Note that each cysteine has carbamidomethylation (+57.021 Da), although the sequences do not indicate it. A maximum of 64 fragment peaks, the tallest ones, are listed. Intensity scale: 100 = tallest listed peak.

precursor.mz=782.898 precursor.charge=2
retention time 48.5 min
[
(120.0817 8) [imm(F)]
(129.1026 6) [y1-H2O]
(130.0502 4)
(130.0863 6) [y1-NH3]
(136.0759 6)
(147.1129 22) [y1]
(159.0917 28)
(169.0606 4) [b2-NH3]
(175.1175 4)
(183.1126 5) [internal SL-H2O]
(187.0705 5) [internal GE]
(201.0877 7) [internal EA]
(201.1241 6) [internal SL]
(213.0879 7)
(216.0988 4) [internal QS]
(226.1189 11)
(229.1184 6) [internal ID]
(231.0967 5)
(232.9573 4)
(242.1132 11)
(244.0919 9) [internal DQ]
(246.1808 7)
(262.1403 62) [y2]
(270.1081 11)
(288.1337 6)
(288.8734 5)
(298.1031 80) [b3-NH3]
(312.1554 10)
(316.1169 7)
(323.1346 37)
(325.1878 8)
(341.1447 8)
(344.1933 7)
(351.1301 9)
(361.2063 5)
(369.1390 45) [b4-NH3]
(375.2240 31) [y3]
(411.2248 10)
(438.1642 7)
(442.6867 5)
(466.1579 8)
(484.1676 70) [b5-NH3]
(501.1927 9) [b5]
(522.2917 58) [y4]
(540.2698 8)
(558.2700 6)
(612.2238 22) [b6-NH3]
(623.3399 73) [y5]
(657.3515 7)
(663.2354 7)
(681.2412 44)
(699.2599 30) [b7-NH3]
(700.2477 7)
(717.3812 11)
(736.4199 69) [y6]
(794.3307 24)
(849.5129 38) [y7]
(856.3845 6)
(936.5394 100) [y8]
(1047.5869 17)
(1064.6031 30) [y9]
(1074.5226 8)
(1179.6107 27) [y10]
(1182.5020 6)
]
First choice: QGEADQSLLTFIDK (prob. 99%)
Modifications: none | Molecular formula: C68H109N17O25 | Share of listed intensity explained: 69% | Organism: Homo sapiens | Precursor neutral mass: 1563.781 Da

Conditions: The sample originates from Homo sapiens. Experimental condition: run type: fraction series; strain: Hep3B; material: cells; health: hepatocellular carcinoma; method: Q Exactive, data-dependent LC-MS/MS; fraction: fraction 3. Fragmentation by HCD.